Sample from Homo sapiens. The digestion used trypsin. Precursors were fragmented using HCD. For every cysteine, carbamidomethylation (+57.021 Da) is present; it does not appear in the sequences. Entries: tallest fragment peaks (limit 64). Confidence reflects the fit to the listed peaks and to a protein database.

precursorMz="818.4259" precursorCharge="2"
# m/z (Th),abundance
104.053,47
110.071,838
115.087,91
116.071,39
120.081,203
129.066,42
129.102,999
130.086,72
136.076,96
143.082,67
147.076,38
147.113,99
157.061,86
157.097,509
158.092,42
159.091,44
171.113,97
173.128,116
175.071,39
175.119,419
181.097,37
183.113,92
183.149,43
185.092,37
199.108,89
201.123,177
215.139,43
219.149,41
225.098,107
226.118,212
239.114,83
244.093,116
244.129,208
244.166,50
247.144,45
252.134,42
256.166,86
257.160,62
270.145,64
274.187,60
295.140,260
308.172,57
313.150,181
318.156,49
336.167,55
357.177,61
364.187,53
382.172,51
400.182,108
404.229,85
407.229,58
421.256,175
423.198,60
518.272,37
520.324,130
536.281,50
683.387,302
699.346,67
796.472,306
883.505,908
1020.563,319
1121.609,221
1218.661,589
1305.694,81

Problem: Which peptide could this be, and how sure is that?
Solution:
- (+43.01)-ISSSPTHSLYVFVR - 99%

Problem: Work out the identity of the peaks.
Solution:
175.119: y1
274.187: y2
421.256: y3
520.324: y4
683.387: y5
796.472: y6
883.505: y7
1020.563: y8
1121.609: y9
1218.661: y10
1305.694: y11
157.097: b1
244.129: b2
158.092: y1-NH3
257.160: y2-NH3
404.229: y3-NH3
226.118: b2-H2O
313.150: b3-H2O
400.182: b4-H2O
129.102: a1
147.076: int. SS-CO
157.061: int. SS-H2O
171.113: int. PT-CO
173.128: int. SL-CO
175.071: int. SS
181.097: int. PT-H2O
183.113: int. SL-H2O
185.092: int. SP
199.108: int. PT
201.123: int. SL
219.149: int. VF-CO
225.098: int. HS
239.114: int. TH
247.144: int. VF
318.156: int. PTH-H2O
336.167: int. PTH
364.187: int. SLY
423.198: int. SPTH
536.281: int. PTHSL
699.346: int. PTHSLY
110.071: immonium H
120.081: immonium F
136.076: immonium Y

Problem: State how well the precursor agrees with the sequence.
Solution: The m/z should be 818.4281 in theory, so the error is -2.7 ppm.

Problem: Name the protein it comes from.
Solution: Dedicator of cytokinesis protein 2 (DOCK2, Q92608), residues 215 to 228.